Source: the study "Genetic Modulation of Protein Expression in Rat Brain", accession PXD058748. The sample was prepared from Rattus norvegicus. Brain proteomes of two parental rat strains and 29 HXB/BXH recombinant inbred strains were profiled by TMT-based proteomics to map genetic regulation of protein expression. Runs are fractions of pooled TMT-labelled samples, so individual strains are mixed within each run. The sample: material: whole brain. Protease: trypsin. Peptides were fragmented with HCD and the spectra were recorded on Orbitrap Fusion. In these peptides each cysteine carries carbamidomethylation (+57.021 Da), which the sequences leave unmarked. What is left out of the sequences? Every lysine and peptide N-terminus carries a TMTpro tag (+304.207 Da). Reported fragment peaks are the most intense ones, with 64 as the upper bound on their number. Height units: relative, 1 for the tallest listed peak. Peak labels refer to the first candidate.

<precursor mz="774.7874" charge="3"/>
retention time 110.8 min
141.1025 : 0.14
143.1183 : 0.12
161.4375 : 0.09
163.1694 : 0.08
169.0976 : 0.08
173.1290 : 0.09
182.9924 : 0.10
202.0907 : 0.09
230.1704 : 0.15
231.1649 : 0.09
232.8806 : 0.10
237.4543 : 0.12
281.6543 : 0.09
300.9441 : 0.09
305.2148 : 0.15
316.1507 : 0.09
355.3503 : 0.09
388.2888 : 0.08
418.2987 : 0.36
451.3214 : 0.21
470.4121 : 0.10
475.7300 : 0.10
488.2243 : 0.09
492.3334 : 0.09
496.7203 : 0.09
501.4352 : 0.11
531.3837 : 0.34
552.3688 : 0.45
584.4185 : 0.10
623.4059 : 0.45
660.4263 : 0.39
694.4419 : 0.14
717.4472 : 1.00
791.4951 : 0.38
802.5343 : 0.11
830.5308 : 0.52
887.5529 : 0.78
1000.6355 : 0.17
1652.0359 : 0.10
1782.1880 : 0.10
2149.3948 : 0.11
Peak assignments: 717.4472 [b4]; 887.5529 [b6]; 830.5308 [b5]; 623.4059 [y3]; 552.3688 [y2]; 660.4263 [b3]; 791.4951 [y5]; 418.2987 [b1]; 531.3837 [b2]; 451.3214 [y1]; 1000.6355 [b7]; 305.2148 [tag ion]; 141.1025 [PA-CO internal]; 694.4419 [y4]; 802.5343 [a5]; 316.1507 [SLD internal]; 169.0976 [PA internal]
Candidate sequences: {"LLEGIGLESLDSPAATK": 0.99}
Backbone bonds with an ion: 12 of 16
Protein: DnaJ heat shock protein family (Hsp40) member C13 (Dnajc13, A0A8I6AFJ7)
Protein's organism: Rattus norvegicus
Neutral mass: 2321.340 Da
Stretches of unproven order: E8-S12